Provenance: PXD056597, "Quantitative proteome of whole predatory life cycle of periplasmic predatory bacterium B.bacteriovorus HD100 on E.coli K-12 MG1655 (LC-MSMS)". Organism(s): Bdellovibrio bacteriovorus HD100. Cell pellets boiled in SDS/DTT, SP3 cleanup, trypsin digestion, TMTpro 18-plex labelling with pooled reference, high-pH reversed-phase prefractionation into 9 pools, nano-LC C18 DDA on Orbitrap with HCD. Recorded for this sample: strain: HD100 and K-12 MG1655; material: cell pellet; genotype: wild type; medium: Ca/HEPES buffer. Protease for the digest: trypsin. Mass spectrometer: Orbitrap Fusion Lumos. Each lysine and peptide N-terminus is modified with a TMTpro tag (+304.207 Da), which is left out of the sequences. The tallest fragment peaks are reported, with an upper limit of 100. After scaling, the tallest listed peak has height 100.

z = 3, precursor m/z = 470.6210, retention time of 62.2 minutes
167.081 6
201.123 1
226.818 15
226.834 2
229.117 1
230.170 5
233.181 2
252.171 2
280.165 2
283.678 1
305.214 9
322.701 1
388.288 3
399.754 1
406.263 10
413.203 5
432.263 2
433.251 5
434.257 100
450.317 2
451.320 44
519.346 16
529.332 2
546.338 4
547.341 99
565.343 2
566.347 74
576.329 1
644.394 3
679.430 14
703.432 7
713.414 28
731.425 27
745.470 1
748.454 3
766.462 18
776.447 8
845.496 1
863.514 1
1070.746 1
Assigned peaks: 201.123 internal-SL, 229.117 internal-LD, 283.678 y(2)^2, 305.214 tag ion, 406.263 a(1), 413.203 internal-PSLD, 432.263 y(5)^2, 434.257 b(1), 451.320 y(1), 519.346 a(2), 529.332 b(2)-18, 547.341 b(2), 566.347 y(2), 644.394 b(3), 679.430 y(3), 703.432 a(4), 713.414 b(4)-18, 731.425 b(4), 748.454 y(4)-18, 766.462 y(4), 845.496 y(5)-18, 863.514 y(5)
Likeliest peptide: EIPSLDK
How sure: 0.99
Lower-ranked matches: none found
Modified residues: only the fixed ones
Chemical formula: C51[13C]14H110N10[15N]4O19
Share of listed intensity explained: 88%
Cleavages seen: 6 of 6